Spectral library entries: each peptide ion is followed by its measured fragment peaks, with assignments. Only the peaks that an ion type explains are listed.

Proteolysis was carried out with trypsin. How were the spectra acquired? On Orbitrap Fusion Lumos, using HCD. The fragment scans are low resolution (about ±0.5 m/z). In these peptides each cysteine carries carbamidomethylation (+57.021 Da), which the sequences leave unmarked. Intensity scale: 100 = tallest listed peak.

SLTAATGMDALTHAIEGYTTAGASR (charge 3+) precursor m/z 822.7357
peak 173.05 I=44 "a2"
peak 175.15 I=12 "y1"
peak 201.16 I=20 "b2"
peak 244.18 I=8 "y2-H2O"
peak 284.18 I=13 "b3-H2O"
peak 302.16 I=10 "b3"
peak 355.19 I=16 "b4-H2O"
peak 390.24 I=9 "y4"
peak 426.26 I=9 "b5-H2O"
peak 461.30 I=7 "y5"
peak 562.38 I=10 "y6"
peak 563.35 I=22 "y11++"
peak 663.34 I=16 "y7"
peak 667.55 I=10 "y13++"
peak 826.41 I=6 "y8"
peak 883.52 I=24 "y9"
peak 884.55 I=10 "y9 13C"
peak 961.80 I=42 "y19++"
peak 1012.30 I=100 "y20++ or y10"
peak 1047.82 I=54 "y21++"
peak 1083.20 I=36 "y22++"
peak 1125.60 I=29 "y11"
peak 1126.59 I=14 "y11 13C"
peak 1133.90 I=31 "y23++"
peak 1196.63 I=26 "y12"
peak 1197.68 I=17 "y12 13C"
peak 1333.72 I=21 "y13"
peak 1334.74 I=9 "y13 13C"
peak 1434.79 I=14 "y14"
peak 1435.74 I=10 "y14 13C"
Certainty: near certain

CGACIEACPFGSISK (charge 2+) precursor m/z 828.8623
peak 289.37 I=83 "b3"
peak 347.45 I=11 "y3"
peak 421.36 I=17 "a4"
peak 434.43 I=15 "y4"
peak 449.32 I=41 "b4"
peak 474.41 I=14 "y5-NH3"
peak 491.49 I=34 "y5"
peak 562.42 I=12 "b5"
peak 691.40 I=9 "b6"
peak 735.57 I=100 "y7"
peak 736.58 I=32 "y7 13C"
peak 762.43 I=10 "b7"
peak 878.52 I=11 "y8-NH3"
peak 895.55 I=49 "y8"
peak 896.56 I=16 "y8 13C"
peak 949.59 I=19 "y9-NH3"
peak 966.60 I=57 "y9"
peak 967.58 I=22 "y9 13C"
peak 1077.61 I=18 "y10-H2O"
peak 1078.57 I=9 "y10-H2O 13C"
peak 1095.64 I=88 "y10"
peak 1096.60 I=42 "y10 13C"
peak 1208.73 I=42 "y11"
peak 1209.70 I=19 "y11 13C"
peak 1368.69 I=32 "y12"
peak 1369.67 I=19 "y12 13C"
Certainty: near certain